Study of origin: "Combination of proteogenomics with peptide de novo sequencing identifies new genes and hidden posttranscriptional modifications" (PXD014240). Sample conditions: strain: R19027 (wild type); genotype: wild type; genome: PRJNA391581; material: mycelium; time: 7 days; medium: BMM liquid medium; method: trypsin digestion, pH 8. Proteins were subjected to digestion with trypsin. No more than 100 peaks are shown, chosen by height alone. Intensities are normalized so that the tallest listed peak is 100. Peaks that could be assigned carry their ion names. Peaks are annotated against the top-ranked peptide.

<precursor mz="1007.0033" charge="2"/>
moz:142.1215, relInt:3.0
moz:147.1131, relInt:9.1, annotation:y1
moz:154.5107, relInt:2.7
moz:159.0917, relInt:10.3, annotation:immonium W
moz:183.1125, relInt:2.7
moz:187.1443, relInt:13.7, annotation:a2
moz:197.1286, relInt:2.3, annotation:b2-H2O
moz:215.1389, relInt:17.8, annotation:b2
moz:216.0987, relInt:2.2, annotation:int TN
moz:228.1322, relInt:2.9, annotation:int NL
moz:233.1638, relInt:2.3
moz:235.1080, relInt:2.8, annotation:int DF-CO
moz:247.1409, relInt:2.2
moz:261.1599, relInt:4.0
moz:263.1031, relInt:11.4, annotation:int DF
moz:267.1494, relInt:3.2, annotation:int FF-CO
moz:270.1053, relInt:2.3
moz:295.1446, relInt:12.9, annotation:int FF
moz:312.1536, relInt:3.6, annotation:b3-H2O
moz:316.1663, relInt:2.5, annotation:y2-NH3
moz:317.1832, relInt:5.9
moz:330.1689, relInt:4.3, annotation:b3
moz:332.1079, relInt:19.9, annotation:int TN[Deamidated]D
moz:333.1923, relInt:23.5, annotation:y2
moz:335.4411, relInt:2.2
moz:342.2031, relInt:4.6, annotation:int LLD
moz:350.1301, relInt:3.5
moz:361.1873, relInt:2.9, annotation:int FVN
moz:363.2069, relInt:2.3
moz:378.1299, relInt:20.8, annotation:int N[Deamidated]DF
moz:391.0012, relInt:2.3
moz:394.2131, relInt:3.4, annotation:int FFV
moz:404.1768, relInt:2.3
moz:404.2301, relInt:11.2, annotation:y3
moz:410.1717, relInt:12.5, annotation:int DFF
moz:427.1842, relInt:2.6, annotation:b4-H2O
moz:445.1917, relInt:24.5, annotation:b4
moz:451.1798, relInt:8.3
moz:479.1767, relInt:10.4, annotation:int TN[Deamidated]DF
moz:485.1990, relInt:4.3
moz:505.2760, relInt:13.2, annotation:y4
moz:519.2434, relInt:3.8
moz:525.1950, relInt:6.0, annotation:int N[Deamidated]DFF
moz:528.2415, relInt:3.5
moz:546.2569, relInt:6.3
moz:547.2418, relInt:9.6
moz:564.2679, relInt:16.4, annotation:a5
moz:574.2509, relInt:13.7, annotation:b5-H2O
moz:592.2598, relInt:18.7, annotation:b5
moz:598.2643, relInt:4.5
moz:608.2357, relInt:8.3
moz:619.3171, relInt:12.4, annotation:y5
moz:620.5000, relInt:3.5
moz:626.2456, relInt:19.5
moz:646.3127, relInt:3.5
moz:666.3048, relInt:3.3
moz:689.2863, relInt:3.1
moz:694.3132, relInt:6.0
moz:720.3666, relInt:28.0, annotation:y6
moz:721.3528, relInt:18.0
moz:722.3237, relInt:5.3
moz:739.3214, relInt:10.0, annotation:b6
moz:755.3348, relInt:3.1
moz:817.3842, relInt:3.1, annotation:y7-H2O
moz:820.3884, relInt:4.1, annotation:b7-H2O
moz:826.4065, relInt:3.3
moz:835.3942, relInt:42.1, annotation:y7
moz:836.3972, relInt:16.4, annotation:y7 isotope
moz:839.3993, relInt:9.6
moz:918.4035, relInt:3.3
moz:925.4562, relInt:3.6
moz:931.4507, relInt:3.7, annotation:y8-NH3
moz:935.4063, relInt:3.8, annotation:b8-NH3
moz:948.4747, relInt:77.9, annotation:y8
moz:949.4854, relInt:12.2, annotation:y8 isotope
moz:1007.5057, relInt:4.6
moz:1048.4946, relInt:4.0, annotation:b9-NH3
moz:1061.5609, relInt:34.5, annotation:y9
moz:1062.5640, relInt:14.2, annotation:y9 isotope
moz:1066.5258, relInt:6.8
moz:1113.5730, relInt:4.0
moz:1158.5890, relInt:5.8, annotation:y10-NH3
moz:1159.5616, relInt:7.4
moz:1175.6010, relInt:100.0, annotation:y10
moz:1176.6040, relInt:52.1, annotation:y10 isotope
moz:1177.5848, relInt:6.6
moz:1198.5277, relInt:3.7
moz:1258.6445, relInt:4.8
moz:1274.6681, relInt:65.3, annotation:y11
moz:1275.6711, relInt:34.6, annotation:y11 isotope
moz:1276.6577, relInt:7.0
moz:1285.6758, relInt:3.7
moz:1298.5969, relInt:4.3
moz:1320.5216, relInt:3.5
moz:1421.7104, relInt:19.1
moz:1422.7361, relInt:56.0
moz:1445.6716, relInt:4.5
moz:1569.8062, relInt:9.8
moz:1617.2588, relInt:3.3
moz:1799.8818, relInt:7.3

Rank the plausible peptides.
LTN[Deamidated]DFFVNLLDTNTAWK
Confidence: 99%